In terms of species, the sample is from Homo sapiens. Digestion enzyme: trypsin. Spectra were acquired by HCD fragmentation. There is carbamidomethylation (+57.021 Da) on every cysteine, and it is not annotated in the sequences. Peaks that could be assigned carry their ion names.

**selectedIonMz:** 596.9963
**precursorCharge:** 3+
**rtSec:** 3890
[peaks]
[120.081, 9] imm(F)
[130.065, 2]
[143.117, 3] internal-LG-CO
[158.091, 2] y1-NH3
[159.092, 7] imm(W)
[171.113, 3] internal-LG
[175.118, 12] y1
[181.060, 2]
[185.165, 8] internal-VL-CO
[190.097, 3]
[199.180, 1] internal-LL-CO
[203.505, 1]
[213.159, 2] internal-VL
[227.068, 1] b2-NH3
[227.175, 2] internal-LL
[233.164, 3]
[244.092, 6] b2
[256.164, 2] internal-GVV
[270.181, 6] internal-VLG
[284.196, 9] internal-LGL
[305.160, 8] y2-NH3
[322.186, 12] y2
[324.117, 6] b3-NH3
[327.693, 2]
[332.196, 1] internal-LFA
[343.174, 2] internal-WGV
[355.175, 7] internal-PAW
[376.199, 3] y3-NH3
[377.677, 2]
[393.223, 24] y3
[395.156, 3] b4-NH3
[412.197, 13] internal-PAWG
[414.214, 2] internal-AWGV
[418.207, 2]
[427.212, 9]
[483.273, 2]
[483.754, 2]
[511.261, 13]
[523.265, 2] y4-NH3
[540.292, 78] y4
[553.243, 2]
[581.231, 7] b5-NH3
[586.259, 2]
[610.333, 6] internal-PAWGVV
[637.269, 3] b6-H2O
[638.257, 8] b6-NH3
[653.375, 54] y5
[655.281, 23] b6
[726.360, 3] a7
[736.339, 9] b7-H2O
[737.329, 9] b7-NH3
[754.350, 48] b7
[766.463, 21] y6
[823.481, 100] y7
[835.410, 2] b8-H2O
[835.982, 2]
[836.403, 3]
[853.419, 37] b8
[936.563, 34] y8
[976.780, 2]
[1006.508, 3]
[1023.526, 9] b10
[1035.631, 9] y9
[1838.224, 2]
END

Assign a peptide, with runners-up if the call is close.
QDPAWGVVLGLLFAFR (99%)

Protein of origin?
Ly6/PLAUR domain-containing protein 4 (LYPD4, Q6UWN0), residues 230 to 245.